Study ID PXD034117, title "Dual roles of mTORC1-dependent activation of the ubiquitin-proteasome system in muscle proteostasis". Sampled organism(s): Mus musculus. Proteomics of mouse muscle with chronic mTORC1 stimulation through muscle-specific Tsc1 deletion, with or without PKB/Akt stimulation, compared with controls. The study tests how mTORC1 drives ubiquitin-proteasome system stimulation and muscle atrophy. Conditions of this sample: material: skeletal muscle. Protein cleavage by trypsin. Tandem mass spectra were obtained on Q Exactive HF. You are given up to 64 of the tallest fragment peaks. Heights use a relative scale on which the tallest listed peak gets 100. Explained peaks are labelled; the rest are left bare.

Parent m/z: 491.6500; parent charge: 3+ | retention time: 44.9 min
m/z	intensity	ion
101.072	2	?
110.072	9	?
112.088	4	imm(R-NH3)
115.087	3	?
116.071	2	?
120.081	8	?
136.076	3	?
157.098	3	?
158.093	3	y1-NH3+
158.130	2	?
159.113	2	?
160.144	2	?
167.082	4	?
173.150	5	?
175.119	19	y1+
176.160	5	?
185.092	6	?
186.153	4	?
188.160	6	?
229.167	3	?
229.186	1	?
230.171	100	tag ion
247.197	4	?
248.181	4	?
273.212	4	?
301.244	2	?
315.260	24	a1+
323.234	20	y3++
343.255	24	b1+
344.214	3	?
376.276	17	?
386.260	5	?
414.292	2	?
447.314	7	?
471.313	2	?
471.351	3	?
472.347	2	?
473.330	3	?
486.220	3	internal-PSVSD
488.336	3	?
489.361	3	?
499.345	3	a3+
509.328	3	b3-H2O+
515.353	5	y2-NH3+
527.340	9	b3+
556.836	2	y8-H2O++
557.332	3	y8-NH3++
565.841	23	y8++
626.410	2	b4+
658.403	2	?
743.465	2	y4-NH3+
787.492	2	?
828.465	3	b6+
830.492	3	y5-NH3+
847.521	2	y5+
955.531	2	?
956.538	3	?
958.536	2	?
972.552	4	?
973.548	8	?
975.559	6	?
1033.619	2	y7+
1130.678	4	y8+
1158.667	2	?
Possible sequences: {"(tmt)-IPSVSDLK(tmt)R": 0.90}
Mods: a TMT 6/10/11-plex tag on the N-terminus and a TMT 6/10/11-plex tag on K8 | Elemental formula: C60[13C]8H119N15[15N]2O18 | Precursor mass error: +10.4 ppm | Explained intensity: 62% | Bonds covered: 6 of 8 | Species: Mus musculus | Order not shown by the fragments: S5-D6, L7-K8